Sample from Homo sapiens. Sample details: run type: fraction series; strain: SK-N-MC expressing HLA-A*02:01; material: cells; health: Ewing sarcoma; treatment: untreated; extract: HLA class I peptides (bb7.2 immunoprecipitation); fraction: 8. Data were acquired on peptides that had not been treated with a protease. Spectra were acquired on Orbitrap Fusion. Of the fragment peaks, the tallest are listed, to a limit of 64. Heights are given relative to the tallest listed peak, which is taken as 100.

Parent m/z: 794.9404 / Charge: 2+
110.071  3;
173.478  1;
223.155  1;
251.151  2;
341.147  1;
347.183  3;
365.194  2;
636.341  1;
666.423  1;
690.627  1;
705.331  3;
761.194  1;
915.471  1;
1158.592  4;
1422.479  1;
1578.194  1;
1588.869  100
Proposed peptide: HLNPQDPLKDLVSL
Certainty: 90%
Monoisotopic mass: 1587.8621 Da
Mass error: +2.6 ppm
Bond coverage: 6 of 13
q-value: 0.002
Protein match: Nuclear factor 1 C-type (NFIC, P08651)
Organism: Homo sapiens
Assigned peaks:
110.071  3 [imm. H];
173.478  1 [unassigned];
223.155  1 [a2];
251.151  2 [b2];
341.147  1 [unassigned];
347.183  3 [b3-18];
365.194  2 [b3];
636.341  1 [b11(2+)];
666.423  1 [unassigned];
690.627  1 [unassigned];
705.331  3 [b6];
761.194  1 [unassigned];
915.471  1 [b8];
1158.592  4 [b10];
1422.479  1 [unassigned];
1578.194  1 [unassigned];
1588.869  100 [prec]